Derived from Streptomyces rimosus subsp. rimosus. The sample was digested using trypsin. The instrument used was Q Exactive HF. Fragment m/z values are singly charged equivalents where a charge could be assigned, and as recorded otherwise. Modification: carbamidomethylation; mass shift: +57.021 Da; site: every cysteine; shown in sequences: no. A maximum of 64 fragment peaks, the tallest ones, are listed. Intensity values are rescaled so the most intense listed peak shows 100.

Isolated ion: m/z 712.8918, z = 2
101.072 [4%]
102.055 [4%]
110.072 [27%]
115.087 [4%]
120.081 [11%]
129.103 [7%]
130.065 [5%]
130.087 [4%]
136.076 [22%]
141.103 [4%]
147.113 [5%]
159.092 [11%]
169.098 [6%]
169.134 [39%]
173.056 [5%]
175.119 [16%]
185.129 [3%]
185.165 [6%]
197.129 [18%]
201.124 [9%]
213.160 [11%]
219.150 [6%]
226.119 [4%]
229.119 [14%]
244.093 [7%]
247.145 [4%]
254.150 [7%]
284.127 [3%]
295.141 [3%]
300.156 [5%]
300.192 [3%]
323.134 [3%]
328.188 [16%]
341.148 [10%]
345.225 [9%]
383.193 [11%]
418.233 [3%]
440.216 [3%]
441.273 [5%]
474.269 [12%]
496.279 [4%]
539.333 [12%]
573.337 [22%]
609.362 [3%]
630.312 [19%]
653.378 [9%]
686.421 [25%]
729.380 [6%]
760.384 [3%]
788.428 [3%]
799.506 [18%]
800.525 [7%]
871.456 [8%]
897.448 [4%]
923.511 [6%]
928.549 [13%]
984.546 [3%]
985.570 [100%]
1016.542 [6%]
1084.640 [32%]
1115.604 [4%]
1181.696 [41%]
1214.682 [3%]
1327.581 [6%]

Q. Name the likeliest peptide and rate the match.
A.
  GDAPVGELLVEAVR [confident, 99%]

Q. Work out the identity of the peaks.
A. 102.055 Imm-E, 141.103 int AP-CO, 169.098 int AP, 169.134 int PV-CO, 173.056 b2, 175.119 y1, 185.165 int LV-CO, 197.129 int PV, 201.124 int VE-CO, 213.160 int LV, 229.119 int VE, 244.093 b3, 254.150 int PVG, 284.127 int DAP, 300.156 int GEL, 323.134 b4-H2O, 341.148 b4, 345.225 y3, 383.193 int DAPV, 440.216 b5, 474.269 y4, 496.279 int PVGEL, 573.337 y5, 609.362 int PVGELL, 686.421 y6, 799.506 y7, 928.549 y8, 985.570 y9, 1084.640 y10, 1181.696 y11

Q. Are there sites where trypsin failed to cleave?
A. Zero missed sites.

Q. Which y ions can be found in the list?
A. y1, y3, y4, y5, y6, y7, y8, y9, y10 and y11.